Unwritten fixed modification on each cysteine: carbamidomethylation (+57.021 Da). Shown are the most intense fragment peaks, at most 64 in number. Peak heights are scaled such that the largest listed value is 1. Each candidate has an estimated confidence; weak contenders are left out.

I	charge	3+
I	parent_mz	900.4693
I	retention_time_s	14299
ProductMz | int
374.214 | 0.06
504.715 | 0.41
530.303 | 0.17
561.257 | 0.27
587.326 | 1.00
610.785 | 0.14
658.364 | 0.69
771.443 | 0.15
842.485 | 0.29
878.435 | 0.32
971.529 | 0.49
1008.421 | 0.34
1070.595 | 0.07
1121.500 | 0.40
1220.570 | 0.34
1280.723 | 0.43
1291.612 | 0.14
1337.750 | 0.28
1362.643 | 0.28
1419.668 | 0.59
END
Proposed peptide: RMEQDYNALVAAGPLVEALAGGVAQR
Confidence: near certain
Calculated monoisotopic mass: 2698.3861 Da; Precursor error: -0.0 ppm; Bond coverage: 14 of 25; Protein's organism: Pseudomonas putida; Stretches of unproven order: R1-A8, P14-L15, G22-V23, A24-R26
Fragment assignments: y3 374.21, b8++ 504.72, y5 530.30, b9++ 561.26, y6 587.33, b10++ 610.79, y7 658.36, y8 771.44, y9 842.49, y10 971.53, b8 1008.42, y11 1070.60, b9 1121.50, b10 1220.57, y13 1280.72, b11 1291.61, y14 1337.75, b12 1362.64, b13 1419.67

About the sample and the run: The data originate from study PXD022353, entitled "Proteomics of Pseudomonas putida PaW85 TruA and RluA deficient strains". The analysed material came from Pseudomonas putida KT2440. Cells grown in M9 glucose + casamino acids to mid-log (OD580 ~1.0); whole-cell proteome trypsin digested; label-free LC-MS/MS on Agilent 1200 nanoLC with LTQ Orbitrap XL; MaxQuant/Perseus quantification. Sample conditions: strain: PaW85 (KT2440 isogenic); material: whole cells; genotype: truA deletion; medium: M9 glucose + casamino acids; time: mid-log phase. Digestion: trypsin. Acquisition instrument: LTQ Orbitrap XL.